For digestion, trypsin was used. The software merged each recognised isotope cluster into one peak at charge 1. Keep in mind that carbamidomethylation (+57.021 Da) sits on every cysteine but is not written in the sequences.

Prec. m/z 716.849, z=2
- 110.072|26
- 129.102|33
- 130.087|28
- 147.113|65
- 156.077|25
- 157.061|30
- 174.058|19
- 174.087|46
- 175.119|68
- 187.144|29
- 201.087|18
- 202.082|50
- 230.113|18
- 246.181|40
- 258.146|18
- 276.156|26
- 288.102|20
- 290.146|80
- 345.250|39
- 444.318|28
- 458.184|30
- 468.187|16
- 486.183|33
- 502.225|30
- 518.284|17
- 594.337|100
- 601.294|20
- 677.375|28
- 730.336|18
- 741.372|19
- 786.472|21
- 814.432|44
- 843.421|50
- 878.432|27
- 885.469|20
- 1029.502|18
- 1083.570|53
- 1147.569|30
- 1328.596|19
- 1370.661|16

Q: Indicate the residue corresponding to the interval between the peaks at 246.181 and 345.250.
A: The residue matching the gap of 99.069 is valine (V), residue mass 99.068.

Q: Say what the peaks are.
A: y1+ +K = 147.113 | y2+ +V = 246.181 | y3+ +V = 345.250 | y4+ +V = 444.318 | y7+ +DQV = 786.472 | b2+ +NS = 202.082 | y1-H2O+ = 129.102 | y1-NH3+ = 130.087 | a2+ = 174.087

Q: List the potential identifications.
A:
* NSSDDQDQVVVVK, probability 99%

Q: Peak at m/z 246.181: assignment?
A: It is y2+ at m/z 246.181: the last 2 residues (VK), charge 1+.

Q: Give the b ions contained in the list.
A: b2.

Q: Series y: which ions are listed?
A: y1, y2, y3, y4 and y7.

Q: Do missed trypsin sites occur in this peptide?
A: Zero missed sites.